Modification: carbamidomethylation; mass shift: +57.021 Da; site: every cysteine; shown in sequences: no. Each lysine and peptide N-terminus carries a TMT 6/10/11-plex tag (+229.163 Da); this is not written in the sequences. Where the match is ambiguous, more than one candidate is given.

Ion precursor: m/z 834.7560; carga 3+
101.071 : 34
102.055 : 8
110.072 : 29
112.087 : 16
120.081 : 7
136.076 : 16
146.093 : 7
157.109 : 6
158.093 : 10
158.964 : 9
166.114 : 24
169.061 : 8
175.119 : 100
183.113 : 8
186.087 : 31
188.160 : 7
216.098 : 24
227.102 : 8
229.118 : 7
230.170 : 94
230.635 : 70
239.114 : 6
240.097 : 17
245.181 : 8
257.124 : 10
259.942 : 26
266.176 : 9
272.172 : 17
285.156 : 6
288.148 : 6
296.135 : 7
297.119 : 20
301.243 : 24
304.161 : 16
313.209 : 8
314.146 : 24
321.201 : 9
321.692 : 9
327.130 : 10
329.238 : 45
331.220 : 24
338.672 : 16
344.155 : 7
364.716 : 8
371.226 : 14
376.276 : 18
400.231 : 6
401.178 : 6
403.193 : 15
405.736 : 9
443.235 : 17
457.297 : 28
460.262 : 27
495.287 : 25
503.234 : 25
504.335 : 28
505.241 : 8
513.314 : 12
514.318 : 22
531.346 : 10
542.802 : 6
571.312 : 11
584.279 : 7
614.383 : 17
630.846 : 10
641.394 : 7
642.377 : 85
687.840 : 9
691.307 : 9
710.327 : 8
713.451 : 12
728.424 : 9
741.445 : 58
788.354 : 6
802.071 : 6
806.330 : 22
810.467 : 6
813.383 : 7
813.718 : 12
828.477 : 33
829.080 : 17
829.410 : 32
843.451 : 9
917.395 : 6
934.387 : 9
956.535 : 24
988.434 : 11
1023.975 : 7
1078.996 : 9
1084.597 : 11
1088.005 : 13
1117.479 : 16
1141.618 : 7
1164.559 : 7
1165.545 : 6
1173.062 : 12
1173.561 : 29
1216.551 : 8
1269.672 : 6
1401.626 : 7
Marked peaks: 101.071 (imm Q), 102.055 (imm E), 112.087 (imm R-NH3), 157.109 (y1-H2O), 158.093 (y1-NH3), 166.114 (y2 2+), 175.119 (y1), 186.087 (int. QG), 216.098 (int. SQ), 229.118 (int. VE), 230.170 (tag ion), 230.635 (y3 2+), 257.124 (int. QQ), 285.156 (int. GQV), 288.148 (y4 2+), 301.243 (a1), 313.209 (y2-H2O), 314.146 (int. QGQ), 329.238 (b1), 331.220 (y2), 338.672 (y5 2+), 344.155 (int. SQQ), 401.178 (int. DER), 403.193 (y6 2+), 443.235 (y3-NH3), 457.297 (b2), 460.262 (y3), 503.234 (y8 2+), 514.318 (b3), 614.383 (a4), 642.377 (b4), 713.451 (a5), 741.445 (b5), 788.354 (y6-NH3), 810.467 (b6-H2O), 828.477 (b6), 829.080 (precursor-NH3 3+), 829.410 (precursor-NH3 3+ isotope), 917.395 (y7-NH3), 956.535 (b7), 988.434 (y8-NH3), 1078.996 (y19-NH3 2+), 1084.597 (b8), 1117.479 (y9-NH3), 1141.618 (b9), 1164.559 (b19 2+), 1216.551 (y10-NH3), 1269.672 (b10), 1401.626 (y12-NH3)
Likeliest peptide: VQGQVSQQGQVEAEETDERR, 90%
Formula: C98[13C]4H169N32[15N]O40
Matched intensity: 65%
Protein: Leukocyte receptor cluster member 1 homolog (Leng1, Q9DB98)
Location: 218-237
Protein's organism: Mus musculus
Neutral mass: 2501.246 Da
Stretches of unproven order: V11-E12, A13-E14

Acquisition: Taxonomy: Mus musculus. The sample: material: CD4+ T cell blasts; extract: streptavidin affinity purification; mixed: p110δ-AviTag vs control pull-down, unstimulated vs TCR-stimulated. Digestion of the proteins employed trypsin. Instrument: Q Exactive Plus, HCD.